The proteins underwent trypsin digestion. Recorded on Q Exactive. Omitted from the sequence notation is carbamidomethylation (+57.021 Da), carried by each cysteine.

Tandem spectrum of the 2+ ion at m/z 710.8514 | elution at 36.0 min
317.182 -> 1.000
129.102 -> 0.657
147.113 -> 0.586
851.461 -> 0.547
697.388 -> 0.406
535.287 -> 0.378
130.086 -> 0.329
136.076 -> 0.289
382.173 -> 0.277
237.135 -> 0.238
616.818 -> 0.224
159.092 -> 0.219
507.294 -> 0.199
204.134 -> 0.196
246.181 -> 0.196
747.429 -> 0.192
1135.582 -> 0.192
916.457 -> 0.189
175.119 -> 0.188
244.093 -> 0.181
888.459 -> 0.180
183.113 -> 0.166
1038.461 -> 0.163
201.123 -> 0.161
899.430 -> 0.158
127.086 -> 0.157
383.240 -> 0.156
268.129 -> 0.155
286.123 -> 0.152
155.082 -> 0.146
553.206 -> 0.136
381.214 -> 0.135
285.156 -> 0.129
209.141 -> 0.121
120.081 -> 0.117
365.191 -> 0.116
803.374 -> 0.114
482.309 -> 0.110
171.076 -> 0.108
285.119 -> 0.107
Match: LDDGSWHQVHVK (90%)
PTMs: none | Monoisotopic mass: 1419.6895 Da | Precursor error: -0.9 ppm | Intensity explained: 30% | Backbone bonds with an ion: 5 of 11 | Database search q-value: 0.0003 | Observed mass: 1419.688 Da | Residues the ladder does not order: L1-W6, H7-Q8
Peak annotations: y1+ 147.113; y2+ 246.181; y3+ 383.240; y4+ 482.309; y6+ 747.429; b9+ 1038.461; y1-H2O+ 129.102; y1-NH3+ 130.086; a2+ 201.123; HQV internal 365.191; immonium W 159.092